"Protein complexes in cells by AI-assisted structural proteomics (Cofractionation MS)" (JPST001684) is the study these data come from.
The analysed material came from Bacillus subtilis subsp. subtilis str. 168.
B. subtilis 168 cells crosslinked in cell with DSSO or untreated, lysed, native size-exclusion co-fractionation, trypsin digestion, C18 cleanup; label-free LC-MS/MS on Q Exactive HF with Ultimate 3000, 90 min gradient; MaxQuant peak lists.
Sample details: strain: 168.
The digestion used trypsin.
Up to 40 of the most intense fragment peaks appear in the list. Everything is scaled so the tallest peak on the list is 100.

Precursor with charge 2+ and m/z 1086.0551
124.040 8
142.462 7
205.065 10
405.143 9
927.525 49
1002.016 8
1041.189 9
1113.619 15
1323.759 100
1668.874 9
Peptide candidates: no peptide assigned